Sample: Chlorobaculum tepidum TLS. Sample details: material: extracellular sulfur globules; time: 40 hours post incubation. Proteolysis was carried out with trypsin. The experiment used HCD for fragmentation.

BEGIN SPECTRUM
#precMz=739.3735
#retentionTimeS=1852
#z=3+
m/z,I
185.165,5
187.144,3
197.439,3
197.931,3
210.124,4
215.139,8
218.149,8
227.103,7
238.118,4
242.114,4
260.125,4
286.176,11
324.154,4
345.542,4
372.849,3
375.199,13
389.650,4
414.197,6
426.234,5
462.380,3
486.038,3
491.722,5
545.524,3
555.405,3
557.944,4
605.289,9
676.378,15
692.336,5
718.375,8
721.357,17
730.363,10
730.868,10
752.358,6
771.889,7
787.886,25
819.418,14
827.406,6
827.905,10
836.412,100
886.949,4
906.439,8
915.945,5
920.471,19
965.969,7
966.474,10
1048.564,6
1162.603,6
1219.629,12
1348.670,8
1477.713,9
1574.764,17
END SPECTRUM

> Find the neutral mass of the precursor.
Multiplying (m/z − 1.00728) by 3 gives a neutral mass of 2215.099 Da.

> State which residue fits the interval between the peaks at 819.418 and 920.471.
Measured gap 101.053 versus residue mass 101.048: a match to threonine (T).

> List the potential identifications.
TALTGTPPEEGNKTTLTEARE
Reliability: 98%

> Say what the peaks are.
y(3) = 375.199; y(5) = 605.289; y(6) = 718.375; y(7) = 819.418; y(8) = 920.471; y(9) = 1048.564; y(10) = 1162.603; y(11) = 1219.629; y(12) = 1348.670; y(13) = 1477.713; y(14) = 1574.764; y(14)++ = 787.886; y(15)++ = 836.412; y(18)++ = 965.969; b(3) = 286.176; y(15)-H2O++ = 827.406; y(15)-NH3++ = 827.905; y(17)-H2O++ = 906.439; b(5)-H2O = 426.234; internal LT-CO = 187.144; internal LT = 215.139; internal PE = 227.103; internal TGT-H2O = 242.114; internal TGT = 260.125; internal PPE = 324.154; y(18)++ isotope = 966.474

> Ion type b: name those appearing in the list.
b3.

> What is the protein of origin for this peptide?
DUF559 domain-containing protein (CT1879, Q8KBB0), residues 173 to 193.

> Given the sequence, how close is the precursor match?
By calculation the m/z is 739.3729, which means an error of +0.8 ppm.

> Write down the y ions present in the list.
y3, y5, y6, y7, y8, y9, y10, y11, y12, y13, y14, y15 and y18.